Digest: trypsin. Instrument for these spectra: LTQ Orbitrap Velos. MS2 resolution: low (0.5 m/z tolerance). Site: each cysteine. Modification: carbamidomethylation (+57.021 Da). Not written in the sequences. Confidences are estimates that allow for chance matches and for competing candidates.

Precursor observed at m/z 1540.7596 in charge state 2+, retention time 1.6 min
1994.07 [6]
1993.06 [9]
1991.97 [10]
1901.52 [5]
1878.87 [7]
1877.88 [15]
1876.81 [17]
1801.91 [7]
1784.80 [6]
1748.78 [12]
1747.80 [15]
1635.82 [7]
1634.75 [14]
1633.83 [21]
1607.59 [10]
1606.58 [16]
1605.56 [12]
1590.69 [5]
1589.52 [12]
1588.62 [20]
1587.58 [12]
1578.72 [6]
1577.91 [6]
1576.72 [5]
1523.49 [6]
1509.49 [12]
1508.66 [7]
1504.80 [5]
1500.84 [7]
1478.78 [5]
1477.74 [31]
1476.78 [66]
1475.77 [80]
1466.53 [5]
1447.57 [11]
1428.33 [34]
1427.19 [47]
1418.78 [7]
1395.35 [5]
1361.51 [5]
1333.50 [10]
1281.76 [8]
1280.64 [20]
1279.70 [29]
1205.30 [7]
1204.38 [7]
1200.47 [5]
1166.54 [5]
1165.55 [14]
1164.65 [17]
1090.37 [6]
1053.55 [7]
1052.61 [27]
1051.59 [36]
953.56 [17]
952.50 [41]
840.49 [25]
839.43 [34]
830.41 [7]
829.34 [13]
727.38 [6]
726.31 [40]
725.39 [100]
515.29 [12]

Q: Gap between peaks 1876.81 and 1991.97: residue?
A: The gap comes to 115.16. The residue that fits is aspartate (D), residue mass 115.03.

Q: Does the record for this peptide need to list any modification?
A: Yes - oxidation on M7.

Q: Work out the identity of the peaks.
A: 515.29 -> y5; 725.39 -> y7; 726.31 -> y7 iso1; 829.34 -> b7; 830.41 -> b7 iso1; 839.43 -> y8; 952.50 -> y9; 953.56 -> y9 iso1; 1051.59 -> y10; 1052.61 -> y10 iso1; 1164.65 -> y11; 1165.55 -> y11 iso1; 1204.38 -> b10; 1279.70 -> y12; 1280.64 -> y12 iso1; 1333.50 -> b11; 1427.19 -> y26^2+; 1447.57 -> b12; 1475.77 -> y14; 1476.78 -> y14 iso1; 1576.72 -> y15; 1577.91 -> y15 iso1; 1587.58 -> b14-18; 1588.62 -> b14-17; 1589.52 -> b14-17 iso1; 1605.56 -> b14; 1633.83 -> y16; 1634.75 -> y16 iso1; 1747.80 -> y17; 1748.78 -> y17 iso1; 1784.80 -> b16-17; 1801.91 -> b16; 1876.81 -> y18; 1877.88 -> y18 iso1; 1991.97 -> y19; 1993.06 -> y19 iso1

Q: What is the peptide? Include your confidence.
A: INPIEDM[Oxidation]PYDENGTPVDIVLNPLGVPSR
Confidence in the match: 99%

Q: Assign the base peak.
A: m/z 725.39 is due to y7, that is, the last 7 residues (PLGVPSR), charge 1+.